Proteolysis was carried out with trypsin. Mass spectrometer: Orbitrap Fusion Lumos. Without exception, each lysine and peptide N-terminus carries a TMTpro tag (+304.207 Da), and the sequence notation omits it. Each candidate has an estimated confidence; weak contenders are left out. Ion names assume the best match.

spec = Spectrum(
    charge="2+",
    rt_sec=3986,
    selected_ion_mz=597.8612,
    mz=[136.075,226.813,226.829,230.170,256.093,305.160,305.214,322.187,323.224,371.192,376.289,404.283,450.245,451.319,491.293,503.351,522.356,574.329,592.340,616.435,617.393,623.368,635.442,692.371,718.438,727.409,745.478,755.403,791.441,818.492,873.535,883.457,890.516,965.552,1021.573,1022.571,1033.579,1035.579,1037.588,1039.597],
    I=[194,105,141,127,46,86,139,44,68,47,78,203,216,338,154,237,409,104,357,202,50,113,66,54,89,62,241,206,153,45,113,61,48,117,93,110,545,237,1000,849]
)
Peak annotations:
322.19  y(2)+ +FR
450.25  y(3)+ +Q
692.37  y(5)+ +LE
791.44  y(6)+ +V
404.28  b(1)+ +V
503.35  b(2)+ +V
616.44  b(3)+ +L
745.48  b(4)+ +E
873.54  b(5)+ +Q
305.16  y(2)-NH3+
376.29  a(1)+
371.19  internal-LEQ
305.21  tag ion
Sequences that fit:
1. VVLEQFR (0.99)
Error: -1.2 ppm
Bond coverage: 5 of 6
Precursor neutral mass: 1193.708 Da
Residues the ladder does not order: F6-R7